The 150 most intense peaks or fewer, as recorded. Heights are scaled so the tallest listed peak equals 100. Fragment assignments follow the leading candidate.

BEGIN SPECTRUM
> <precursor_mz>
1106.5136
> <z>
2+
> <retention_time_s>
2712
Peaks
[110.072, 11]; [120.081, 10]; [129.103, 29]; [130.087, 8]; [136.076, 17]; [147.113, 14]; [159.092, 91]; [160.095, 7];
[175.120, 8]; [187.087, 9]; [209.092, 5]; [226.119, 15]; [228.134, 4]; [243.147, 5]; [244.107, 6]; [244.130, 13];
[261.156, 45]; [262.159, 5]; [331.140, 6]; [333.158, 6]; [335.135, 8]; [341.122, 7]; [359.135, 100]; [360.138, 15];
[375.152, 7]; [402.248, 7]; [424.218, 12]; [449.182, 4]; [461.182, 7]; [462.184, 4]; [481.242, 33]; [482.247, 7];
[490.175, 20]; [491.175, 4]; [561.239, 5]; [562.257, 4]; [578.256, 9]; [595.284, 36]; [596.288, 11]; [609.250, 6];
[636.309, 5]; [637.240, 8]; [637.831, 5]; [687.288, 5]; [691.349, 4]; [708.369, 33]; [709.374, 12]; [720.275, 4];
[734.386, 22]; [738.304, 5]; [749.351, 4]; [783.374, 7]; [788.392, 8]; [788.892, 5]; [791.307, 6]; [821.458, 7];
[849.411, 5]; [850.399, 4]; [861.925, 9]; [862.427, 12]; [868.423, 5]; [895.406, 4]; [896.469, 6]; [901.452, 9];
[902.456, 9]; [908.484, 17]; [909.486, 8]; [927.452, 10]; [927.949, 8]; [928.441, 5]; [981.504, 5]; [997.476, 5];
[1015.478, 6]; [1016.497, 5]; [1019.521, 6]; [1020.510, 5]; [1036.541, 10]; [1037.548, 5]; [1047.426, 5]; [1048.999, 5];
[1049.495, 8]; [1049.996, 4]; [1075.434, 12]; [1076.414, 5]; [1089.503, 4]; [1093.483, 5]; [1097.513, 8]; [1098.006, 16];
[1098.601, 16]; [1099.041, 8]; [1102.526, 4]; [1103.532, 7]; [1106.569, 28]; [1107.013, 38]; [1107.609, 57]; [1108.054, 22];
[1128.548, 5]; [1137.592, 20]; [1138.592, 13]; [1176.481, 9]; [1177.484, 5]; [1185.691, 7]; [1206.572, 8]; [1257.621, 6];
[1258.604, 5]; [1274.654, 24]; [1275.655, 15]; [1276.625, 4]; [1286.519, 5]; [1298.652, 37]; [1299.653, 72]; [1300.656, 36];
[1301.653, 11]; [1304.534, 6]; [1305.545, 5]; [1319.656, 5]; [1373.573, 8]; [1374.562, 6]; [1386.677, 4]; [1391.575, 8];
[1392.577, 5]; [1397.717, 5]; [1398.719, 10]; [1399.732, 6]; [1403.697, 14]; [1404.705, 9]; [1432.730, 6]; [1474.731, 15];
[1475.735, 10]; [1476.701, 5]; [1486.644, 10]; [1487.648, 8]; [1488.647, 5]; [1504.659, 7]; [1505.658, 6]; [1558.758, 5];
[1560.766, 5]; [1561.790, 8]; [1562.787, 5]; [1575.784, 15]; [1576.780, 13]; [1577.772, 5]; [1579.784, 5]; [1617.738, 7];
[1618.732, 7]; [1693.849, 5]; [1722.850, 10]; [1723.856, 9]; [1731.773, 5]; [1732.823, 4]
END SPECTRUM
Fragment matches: 147.113 is y1 +K, 261.156 is y2 +N, 424.218 is y3 +Y, 481.242 is y4 +G, 595.284 is y5 +N, 708.369 is y6 +L, 821.458 is y7 +I, 908.484 is y8 +S, 1036.541 is y9 +Q, 1137.592 is y10 +T, 1274.654 is y11 +H, 637.831 is y11++, 1403.697 is y12 +E, 1474.731 is y13 +A, 1575.784 is y14 +T, 788.392 is y14++, 1722.850 is y15 +F, 861.925 is y15++, 927.452 is y16++ +M, 1048.999 is y18++ +GW, 359.135 is b3 +DGW, 490.175 is b4 +M, 637.240 is b5 +F, 1075.434 is b9, 1176.481 is b10 +T, 1304.534 is b11 +Q, 1391.575 is b12 +S, 1504.659 is b13 +I, 1617.738 is b14 +L, 1731.773 is b15 +N, 129.103 is y1-H2O, 130.087 is y1-NH3, 243.147 is y2-H2O, 244.130 is y2-NH3, 578.256 is y5-NH3, 691.349 is y6-NH3, 1019.521 is y9-NH3, 1257.621 is y11-NH3, 1386.677 is y12-NH3, 1558.758 is y14-NH3, 341.122 is b3-H2O, 720.275 is b6-H2O, 1286.519 is b11-H2O, 1373.573 is b12-H2O, 687.288 is b12-H2O++, 1486.644 is b13-H2O, 331.140 is a3, 462.184 is a4, 609.250 is a5, 1097.513 is prec-H2O++, 1098.006 is prec-NH3++, 228.134 is internal LN, 244.107 is internal GW, 335.135 is internal NGY, 375.152 is internal GWM, 449.182 is internal NGYN, 110.072 is immonium H, 120.081 is immonium F, 136.076 is immonium Y, 159.092 is immonium W, 160.095 is immonium W 13C, 262.159 is y2 13C, 360.138 is b3 13C, 482.247 is y4 13C, 491.175 is b4 13C, 596.288 is y5 13C, 709.374 is y6 13C, 788.892 is y14++ 13C, 862.427 is y15++ 13C, 909.486 is y8 13C, 927.949 is y16++ 13C, 1037.548 is y9 13C, 1049.495 is y18++ 13C, 1049.996 is y18++ 13C2, 1138.592 is y10 13C, 1177.484 is b10 13C, 1275.655 is y11 13C, 1305.545 is b11 13C, 1392.577 is b12 13C, 1404.705 is y12 13C, 1475.735 is y13 13C, 1487.648 is b13-H2O 13C, 1488.647 is b13-H2O 13C2, 1505.658 is b13 13C, 1576.780 is y14 13C, 1577.772 is y14 13C2, 1618.732 is b14 13C, 1723.856 is y15 13C
Leading candidate: DGWMFTAEHTQSILNGYNK (confidence 99%)
Calculated monoisotopic mass: 2211.0055 Da
Error: +3.2 ppm
Share of listed intensity explained: 62%
Cleavages seen: 17 of 18
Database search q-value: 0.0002
Order not shown by the fragments: G2-W3

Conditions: The proteins had been digested by trypsin. The peptides were measured on Q Exactive.